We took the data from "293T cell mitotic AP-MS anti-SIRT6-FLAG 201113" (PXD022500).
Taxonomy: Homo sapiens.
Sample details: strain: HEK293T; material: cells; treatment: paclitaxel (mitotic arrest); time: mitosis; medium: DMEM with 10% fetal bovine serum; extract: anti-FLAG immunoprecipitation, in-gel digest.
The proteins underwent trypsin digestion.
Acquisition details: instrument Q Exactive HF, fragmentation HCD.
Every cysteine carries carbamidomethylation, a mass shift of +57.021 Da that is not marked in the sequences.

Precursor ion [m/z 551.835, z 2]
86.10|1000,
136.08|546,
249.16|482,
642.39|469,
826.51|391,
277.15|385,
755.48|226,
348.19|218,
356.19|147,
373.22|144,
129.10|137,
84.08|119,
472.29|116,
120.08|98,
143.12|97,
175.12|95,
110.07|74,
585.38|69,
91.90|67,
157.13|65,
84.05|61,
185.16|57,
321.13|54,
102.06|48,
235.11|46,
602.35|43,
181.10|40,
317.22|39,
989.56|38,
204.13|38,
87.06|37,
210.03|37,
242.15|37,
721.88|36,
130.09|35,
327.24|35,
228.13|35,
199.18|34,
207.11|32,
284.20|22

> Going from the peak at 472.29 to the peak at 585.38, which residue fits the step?
The match is leucine or isoleucine (L/I): gap 113.09, residue mass 113.08.

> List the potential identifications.
- LYALGLVPTR (99%)

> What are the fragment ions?
mz,ion
86.10,L/I immonium
136.08,Y immonium
175.12,y1+
207.11,YA-CO internal
235.11,YA internal
242.15,ALG internal
249.16,a2+
277.15,b2+
284.20,LGL internal
348.19,b3+
356.19,y3-NH3+
373.22,y3+
472.29,y4+
585.38,y5+
642.39,y6+
755.48,y7+
826.51,y8+

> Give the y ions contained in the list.
y1, y3, y4, y5, y6, y7 and y8.